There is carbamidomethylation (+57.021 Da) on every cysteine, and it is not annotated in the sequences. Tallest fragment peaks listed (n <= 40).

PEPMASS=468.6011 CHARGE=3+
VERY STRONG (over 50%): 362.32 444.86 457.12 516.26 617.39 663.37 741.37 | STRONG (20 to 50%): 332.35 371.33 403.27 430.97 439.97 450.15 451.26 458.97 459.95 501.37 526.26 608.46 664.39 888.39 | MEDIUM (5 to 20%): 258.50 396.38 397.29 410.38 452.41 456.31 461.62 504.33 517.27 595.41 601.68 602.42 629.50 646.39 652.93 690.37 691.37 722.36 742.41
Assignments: 332.35 = y5++, 362.32 = b7-H2O++, 371.33 = b7++, 396.38 = y6++, 397.29 = b4+, 403.27 = y3+, 439.97 = y7++, 444.86 = b8++, 501.37 = b9++, 504.33 = y8++, 516.26 = y4+, 517.27 = y4+ iso1, 526.26 = b5+, 608.46 = y10-H2O++, 617.39 = y10++, 629.50 = b11++, 652.93 = y11++, 663.37 = y5+, 664.39 = y5+ iso1, 741.37 = b7+, 742.41 = b7+ iso1, 888.39 = b8+
First choice: VALLESQFLQQK (0.99)
Modifications: none
Bonds covered: 9 of 11
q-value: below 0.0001
Observed mass: 1402.781 Da
Stretches of unproven order: none

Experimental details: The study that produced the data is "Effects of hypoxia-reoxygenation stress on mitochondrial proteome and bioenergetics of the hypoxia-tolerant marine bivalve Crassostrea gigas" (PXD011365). Organism of origin: Magallana gigas. The sample: material: gill mitochondria; extract: phosphoprotein-enriched mitochondrial proteins. Protease used: trypsin. The fragment scans are low resolution (about ±0.5 m/z).